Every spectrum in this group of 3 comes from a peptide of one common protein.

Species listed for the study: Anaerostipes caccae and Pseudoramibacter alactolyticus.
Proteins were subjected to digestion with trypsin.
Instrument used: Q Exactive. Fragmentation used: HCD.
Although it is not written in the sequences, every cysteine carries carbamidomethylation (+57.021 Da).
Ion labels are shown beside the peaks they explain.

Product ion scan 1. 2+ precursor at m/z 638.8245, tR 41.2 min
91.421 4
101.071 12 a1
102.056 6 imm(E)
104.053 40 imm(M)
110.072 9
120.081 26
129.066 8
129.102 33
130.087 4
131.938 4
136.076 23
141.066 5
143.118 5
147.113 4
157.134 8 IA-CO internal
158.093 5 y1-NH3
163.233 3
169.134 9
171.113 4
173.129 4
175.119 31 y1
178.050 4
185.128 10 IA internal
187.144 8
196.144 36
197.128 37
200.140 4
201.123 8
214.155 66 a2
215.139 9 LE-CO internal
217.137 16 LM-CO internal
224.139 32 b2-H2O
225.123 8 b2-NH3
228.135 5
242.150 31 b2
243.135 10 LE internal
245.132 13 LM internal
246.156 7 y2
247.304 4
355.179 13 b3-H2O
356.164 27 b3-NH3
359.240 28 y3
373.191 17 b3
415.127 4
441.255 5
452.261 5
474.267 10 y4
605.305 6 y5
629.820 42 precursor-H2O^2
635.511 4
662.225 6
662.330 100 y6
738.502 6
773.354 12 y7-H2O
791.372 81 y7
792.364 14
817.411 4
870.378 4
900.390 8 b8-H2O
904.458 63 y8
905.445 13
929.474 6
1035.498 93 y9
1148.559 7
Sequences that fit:
  QLMLEGMDIAR | 0.99

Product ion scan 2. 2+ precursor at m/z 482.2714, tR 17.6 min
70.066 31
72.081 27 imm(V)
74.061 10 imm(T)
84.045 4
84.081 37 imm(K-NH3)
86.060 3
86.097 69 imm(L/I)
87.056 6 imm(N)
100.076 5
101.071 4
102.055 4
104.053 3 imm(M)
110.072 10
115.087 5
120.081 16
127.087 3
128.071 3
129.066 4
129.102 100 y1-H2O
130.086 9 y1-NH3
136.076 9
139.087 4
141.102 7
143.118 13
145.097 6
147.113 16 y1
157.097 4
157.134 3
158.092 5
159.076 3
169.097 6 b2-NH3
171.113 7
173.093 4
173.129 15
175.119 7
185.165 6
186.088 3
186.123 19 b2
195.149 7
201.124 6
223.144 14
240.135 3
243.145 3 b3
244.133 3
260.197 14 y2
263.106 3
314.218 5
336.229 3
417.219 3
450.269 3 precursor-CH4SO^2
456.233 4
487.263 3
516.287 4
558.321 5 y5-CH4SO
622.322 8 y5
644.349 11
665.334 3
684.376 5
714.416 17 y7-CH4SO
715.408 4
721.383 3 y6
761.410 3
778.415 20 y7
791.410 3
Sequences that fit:
  GKGVTNM(ox)LK | 0.98

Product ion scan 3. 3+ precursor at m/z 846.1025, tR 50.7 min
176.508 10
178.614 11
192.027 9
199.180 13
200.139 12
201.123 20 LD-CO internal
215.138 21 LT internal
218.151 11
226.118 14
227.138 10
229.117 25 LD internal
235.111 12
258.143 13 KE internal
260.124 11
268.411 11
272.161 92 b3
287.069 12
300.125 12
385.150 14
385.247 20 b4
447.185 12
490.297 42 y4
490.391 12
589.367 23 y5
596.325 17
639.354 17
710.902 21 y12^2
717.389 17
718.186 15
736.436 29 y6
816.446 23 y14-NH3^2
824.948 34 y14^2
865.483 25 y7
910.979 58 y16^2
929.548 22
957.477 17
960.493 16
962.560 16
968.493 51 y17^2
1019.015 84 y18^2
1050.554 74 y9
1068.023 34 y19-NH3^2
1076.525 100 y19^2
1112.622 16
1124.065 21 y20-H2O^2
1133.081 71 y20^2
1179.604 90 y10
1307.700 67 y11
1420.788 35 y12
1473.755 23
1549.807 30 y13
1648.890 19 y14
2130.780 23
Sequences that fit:
  TGLLDTDGDVELKEGQEFVLTTR | 0.99

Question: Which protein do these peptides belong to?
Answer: Pyruvate kinase (pyk, B0M9Z8, Anaerostipes caccae).

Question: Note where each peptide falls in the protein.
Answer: QLMLEGMDIAR (30-40), TGLLDTDGDVELKEGQEFVLTTR (82-104), GKGVTNMLK (469-477).

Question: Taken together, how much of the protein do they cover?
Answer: 43 of the 483 residues, or 9%.